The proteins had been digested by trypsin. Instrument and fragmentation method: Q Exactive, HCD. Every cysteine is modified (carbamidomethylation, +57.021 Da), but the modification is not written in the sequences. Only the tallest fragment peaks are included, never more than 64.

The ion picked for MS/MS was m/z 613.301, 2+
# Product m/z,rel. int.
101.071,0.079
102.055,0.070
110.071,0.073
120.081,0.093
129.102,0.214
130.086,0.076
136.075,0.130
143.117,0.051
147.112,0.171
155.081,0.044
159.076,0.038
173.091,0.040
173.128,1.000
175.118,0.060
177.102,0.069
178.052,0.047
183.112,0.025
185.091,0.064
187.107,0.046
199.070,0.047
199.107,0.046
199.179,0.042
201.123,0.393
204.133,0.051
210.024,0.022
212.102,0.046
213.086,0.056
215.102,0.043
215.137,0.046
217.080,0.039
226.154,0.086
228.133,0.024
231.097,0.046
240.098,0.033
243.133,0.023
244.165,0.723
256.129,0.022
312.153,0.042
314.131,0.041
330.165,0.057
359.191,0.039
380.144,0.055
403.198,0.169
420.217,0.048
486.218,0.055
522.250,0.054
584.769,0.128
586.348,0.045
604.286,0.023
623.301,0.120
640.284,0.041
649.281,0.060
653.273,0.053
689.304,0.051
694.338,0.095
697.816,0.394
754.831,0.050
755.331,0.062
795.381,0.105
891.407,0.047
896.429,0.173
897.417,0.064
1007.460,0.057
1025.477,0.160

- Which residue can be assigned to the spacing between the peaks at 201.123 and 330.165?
  Peak-to-peak difference 129.042; matches glutamate (E), residue mass 129.043.

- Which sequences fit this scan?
  SLETTATYDPK
Match probability: 0.99

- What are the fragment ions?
  102.055 Imm-E; 129.102 y_1-H2O; 130.086 y_1-NH3; 136.075 Imm-Y; 147.112 y_1; 155.081 internal TA-H2O; 173.091 internal TA; 173.128 a_2; 183.112 b_2-H2O; 185.091 internal DP-CO; 201.123 b_2; 213.086 internal DP; 215.137 internal LE-CO; 226.154 y_2-H2O; 231.097 internal ET; 243.133 internal LE; 244.165 y_2; 312.153 y_5++; 330.165 b_3; 359.191 y_3; 380.144 internal TYD; 522.250 y_4; 623.301 y_5; 694.338 y_6; 795.381 y_7; 896.429 y_8; 1007.460 y_9-H2O; 1025.477 y_9

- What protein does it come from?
  Acyl-coenzyme A oxidase (DDB_G0286669, Q54LF1, Dictyostelium discoideum), residues 169 to 179.

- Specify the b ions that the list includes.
  b2 and b3.